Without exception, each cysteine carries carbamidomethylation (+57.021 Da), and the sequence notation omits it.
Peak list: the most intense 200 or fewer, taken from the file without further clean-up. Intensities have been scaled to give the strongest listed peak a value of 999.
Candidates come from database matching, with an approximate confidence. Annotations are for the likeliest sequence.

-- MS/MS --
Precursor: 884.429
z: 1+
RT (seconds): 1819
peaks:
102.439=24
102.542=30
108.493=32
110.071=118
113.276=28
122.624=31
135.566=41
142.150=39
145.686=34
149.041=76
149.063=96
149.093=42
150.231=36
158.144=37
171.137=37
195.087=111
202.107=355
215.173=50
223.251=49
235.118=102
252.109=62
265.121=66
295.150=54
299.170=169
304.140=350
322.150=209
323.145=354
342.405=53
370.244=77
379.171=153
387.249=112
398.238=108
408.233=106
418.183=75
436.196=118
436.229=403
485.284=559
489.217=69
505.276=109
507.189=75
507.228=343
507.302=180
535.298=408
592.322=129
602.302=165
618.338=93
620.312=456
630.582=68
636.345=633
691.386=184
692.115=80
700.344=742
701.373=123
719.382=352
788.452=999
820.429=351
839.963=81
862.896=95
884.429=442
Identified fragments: 265.121: y2, 700.344: y7, 322.150: b3, 379.171: b4, 436.196: b5, 507.228: b6, 620.312: b7, 719.382: b8, 636.345: y7-CH4SO, 418.183: b5-H2O, 489.217: b6-H2O, 602.302: b7-H2O, 701.373: b8-H2O, 592.322: a7, 691.386: a8, 820.429: prec-CH4SO, 884.429: prec, 252.109: int. HGG, 299.170: int. GGAL, 323.145: int. HGGA, 110.071: Imm-H
Candidate peptides:
- SPHGGALVM[Oxidation] (confident, 99%)
Elemental formula: C37H61N11O12S
Theoretical neutral mass: 883.4222 Da
Intensity explained: 50%
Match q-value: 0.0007
Protein: Integrator complex subunit 1 (INTS1, Q8N201)
Order not shown by the fragments: S1-P2

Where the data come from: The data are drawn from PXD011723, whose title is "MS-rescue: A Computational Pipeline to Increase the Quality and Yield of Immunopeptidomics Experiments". Sampled organism(s): Homo sapiens. Sample conditions: strain: Jurkat; material: cells; health: T-cell acute lymphoblastic leukemia; treatment: lysis with sodium deoxycholate; dose: 0.25% (w/v); extract: HLA class I immunoprecipitation (W6/32); fraction: pooled even fractions. Enzyme field: none; sample not digested. Instrument | Orbitrap Fusion Lumos.